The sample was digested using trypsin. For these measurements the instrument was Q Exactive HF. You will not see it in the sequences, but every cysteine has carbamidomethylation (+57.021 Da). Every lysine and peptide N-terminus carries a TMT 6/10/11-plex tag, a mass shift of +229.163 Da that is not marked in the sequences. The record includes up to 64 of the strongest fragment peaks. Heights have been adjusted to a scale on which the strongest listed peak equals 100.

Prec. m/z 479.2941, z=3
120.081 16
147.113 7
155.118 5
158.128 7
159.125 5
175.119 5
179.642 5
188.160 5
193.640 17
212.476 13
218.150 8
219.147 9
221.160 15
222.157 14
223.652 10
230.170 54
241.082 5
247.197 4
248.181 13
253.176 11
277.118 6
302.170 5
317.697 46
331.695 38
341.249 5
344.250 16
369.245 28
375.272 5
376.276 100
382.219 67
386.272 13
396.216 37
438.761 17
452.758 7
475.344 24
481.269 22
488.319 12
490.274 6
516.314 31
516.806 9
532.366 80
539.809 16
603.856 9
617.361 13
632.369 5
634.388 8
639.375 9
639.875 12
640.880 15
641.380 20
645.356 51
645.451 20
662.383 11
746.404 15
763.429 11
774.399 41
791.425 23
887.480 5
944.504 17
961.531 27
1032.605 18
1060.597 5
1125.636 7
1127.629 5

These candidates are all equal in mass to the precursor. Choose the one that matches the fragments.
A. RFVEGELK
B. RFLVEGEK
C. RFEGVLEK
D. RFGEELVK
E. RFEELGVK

Pick E, RFEELGVK.

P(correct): 99%
Labelled peaks: 376.28 y1, 532.37 y3, 230.17 intact tag, 645.36 b3-NH3, 774.40 b4-NH3, 331.70 b3(2+), 396.22 b4(2+), 516.31 b2-NH3, 961.53 b6, 475.34 y2, 791.43 b4, 481.27 b6(2+), 645.45 y4, 1032.61 a7, 193.64 b1(2+), 944.50 b6-NH3, 120.08 immonium F, 386.27 b1, 662.38 b3, 763.43 a4, 516.81 y7-H2O(2+), 634.39 a3, 452.76 b5(2+), 277.12 internal FE, 887.48 b5-NH3, 1060.60 b7